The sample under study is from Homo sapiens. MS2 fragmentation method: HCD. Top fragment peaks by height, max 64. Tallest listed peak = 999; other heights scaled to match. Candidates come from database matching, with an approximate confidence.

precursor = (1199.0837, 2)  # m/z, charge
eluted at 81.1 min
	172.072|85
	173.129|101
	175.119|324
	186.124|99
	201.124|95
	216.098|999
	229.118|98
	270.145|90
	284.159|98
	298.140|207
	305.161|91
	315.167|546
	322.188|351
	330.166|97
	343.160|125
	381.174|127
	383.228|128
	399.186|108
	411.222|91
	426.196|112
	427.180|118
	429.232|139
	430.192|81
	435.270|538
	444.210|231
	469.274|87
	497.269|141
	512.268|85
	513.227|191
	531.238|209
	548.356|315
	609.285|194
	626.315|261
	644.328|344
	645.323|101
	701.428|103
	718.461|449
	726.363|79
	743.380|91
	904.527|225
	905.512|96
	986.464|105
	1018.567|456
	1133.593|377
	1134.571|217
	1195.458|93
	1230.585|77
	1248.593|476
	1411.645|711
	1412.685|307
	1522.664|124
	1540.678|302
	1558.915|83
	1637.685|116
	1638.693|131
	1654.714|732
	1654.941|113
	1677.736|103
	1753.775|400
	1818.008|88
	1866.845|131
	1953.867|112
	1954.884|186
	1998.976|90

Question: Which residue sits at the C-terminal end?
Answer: R = arginine.

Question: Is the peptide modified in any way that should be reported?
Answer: No, there is none to report.

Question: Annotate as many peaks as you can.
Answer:
mz,ion
175.119,y1 +R
322.188,y2 +F
435.270,y3 +L
548.356,y4 +I
718.461,y6 +GI
904.527,y8 +GE
1018.567,y9 +N
1133.593,y10 +D
216.098,b2 +TN
315.167,b3 +V
444.210,b4 +E
531.238,b5 +S
644.328,b6 +L
305.161,y2-NH3
701.428,y6-NH3
298.140,b3-NH3
426.196,b4-H2O
427.180,b4-NH3
513.227,b5-H2O
626.315,b6-H2O
726.363,b7-NH3
172.072,internal NG
173.129,internal SL-CO
201.124,internal SL
229.118,internal VE
330.166,internal ESL
343.160,internal NVE
429.232,internal VESL
430.192,internal NVES

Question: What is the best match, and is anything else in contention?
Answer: TNVESLVNEYDDNGEGIILFR
Match probability: 0.99
Also possible: none found